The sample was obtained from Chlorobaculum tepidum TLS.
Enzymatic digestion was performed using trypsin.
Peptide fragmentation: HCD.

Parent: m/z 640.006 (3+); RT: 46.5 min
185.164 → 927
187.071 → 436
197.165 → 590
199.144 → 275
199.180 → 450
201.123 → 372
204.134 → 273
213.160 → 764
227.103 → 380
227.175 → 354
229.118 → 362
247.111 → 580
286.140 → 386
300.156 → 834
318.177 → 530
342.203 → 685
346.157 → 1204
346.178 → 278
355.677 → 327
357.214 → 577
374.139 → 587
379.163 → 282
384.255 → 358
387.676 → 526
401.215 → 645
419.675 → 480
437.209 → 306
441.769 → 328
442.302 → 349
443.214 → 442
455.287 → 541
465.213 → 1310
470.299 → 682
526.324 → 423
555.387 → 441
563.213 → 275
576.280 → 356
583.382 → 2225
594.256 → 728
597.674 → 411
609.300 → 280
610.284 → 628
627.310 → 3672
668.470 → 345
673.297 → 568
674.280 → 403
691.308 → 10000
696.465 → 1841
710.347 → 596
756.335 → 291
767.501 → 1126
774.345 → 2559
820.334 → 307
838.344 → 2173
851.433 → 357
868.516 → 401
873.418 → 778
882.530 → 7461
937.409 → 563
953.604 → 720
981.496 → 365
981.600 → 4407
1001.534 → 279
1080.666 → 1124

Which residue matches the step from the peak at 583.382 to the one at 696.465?
A difference of 113.083 is observed; it matches leucine or isoleucine (L/I), residue mass 113.084.

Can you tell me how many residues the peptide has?
The peptide is 17 residues long.

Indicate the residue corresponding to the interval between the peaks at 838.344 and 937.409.
A residue mass of 99.068, that of valine (V), matches the observed gap of 99.065.

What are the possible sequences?
- KIDLLLADVVM(ox)PEM(ox)NGK [very high]

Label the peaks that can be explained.
204.134 = y2, 318.177 = y3, 465.213 = y4, 594.256 = y5, 691.308 = y6, 346.157 = y6 2+, 838.344 = y7, 419.675 = y7 2+, 937.409 = y8, 357.214 = b3, 470.299 = b4, 583.382 = b5, 696.465 = b6, 767.501 = b7, 384.255 = b7 2+, 882.530 = b8, 441.769 = b8 2+, 981.600 = b9, 1080.666 = b10, 401.215 = y4-CH4SO, 627.310 = y6-CH4SO, 673.297 = y6-H2O, 674.280 = y6-NH3, 774.345 = y7-CH4SO, 820.334 = y7-H2O, 387.676 = y7-CH4SO 2+, 873.418 = y8-CH4SO, 442.302 = a4, 555.387 = a5, 668.470 = a6, 953.604 = a9, 187.071 = internal AD, 199.144 = internal VV, 199.180 = internal LL-CO, 201.123 = internal ID-CO, 227.103 = internal PE, 227.175 = internal LL, 229.118 = internal ID, 247.111 = internal VM(ox), 286.140 = internal ADV, 300.156 = internal LAD, 342.203 = internal IDL, 346.178 = internal VVM(ox), 374.139 = internal M(ox)PE, 455.287 = internal IDLL

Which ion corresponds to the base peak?
m/z 691.308 is assigned as y6, that is, the last 6 residues (PEMNGK), charge 1+.

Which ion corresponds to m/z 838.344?
Identity of m/z 838.344: y7 - the last 7 residues (MPEMNGK), charge 1+.